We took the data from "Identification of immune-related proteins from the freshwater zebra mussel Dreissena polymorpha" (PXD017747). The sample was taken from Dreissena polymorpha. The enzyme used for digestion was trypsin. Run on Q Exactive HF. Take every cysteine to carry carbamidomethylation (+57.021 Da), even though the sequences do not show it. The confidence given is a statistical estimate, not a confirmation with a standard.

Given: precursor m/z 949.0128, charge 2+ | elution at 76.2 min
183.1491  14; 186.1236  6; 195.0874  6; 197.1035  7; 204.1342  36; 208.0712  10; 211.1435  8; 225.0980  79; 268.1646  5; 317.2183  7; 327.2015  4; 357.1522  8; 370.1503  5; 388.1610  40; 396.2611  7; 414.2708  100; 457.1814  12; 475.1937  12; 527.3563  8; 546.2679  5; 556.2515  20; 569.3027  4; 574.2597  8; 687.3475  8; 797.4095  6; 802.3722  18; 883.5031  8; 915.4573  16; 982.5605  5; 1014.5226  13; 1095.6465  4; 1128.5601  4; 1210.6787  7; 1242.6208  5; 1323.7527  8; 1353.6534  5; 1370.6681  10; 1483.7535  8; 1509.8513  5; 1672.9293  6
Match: SHYSVLDLVNNQIPIGK
Confidence: 0.99
Molecular formula: C85H137N23O26
Intensity explained: 95%
Order taken from the database: S1-H2, G16-K17
Fragment annotation: internal IP-CO (183.1491) | y2-H2O (186.1236) | a2 (197.1035) | y2 (204.1342) | internal IP (211.1435) | b2 (225.0980) | internal PIG (268.1646) | y3 (317.2183) | internal LVN (327.2015) | internal NNQ (357.1522) | b3-H2O (370.1503) | b3 (388.1610) | y4-H2O (396.2611) | y4 (414.2708) | b4-H2O (457.1814) | b4 (475.1937) | y5 (527.3563) | a5 (546.2679) | b5-H2O (556.2515) | b5 (574.2597) | b6 (687.3475) | b7 (802.3722) | y8 (883.5031) | b8 (915.4573) | y9 (982.5605) | b9 (1014.5226) | y10 (1095.6465) | b10 (1128.5601) | y11 (1210.6787) | b11 (1242.6208) | y12 (1323.7527) | b12-NH3 (1353.6534) | b12 (1370.6681) | b13 (1483.7535) | y14 (1509.8513) | y15 (1672.9293)